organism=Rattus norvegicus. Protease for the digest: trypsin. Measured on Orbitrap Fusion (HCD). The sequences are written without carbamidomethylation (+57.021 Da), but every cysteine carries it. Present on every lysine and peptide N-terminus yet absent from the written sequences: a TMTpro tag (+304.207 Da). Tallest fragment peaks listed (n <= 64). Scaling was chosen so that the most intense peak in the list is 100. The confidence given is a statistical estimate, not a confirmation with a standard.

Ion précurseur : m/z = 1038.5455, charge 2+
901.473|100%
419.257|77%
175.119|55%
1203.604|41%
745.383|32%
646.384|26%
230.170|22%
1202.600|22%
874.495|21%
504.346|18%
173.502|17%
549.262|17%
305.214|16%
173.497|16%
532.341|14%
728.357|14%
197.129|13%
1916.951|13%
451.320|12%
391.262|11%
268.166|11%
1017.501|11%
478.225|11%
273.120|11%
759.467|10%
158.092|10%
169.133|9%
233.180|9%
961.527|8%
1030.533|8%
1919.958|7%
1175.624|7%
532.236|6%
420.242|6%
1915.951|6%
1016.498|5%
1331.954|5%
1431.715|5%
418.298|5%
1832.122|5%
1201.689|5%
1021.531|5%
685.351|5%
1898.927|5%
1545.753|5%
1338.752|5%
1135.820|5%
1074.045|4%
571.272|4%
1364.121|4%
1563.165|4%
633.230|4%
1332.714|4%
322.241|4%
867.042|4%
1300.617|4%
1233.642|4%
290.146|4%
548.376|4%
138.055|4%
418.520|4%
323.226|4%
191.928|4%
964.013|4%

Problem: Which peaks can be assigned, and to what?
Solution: 175.119 -> y(1) +R, 290.146 -> y(2) +D, 478.225 -> y(4) +ST, 549.262 -> y(5) +A, 745.383 -> y(7) +PV, 901.473 -> y(9) +GV, 1016.498 -> y(10) +D, 1202.600 -> y(12) +SV, 419.257 -> b(1) +N, 532.341 -> b(2) +I, 646.384 -> b(3) +N, 759.467 -> b(4) +L, 874.495 -> b(5) +D, 961.527 -> b(6) +S, 1175.624 -> b(8) +VD, 158.092 -> y(1)-NH3, 273.120 -> y(2)-NH3, 532.236 -> y(5)-NH3, 728.357 -> y(7)-NH3, 391.262 -> a(1), 504.346 -> a(2), 169.133 -> int. VP-CO, 197.129 -> int. VP, 268.166 -> int. PVA, 571.272 -> int. PVASTD, 305.214 -> cleaved tag

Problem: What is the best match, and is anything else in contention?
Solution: NINLDSVDGVPVASTDR
Reliability: 99%
Runners-up: none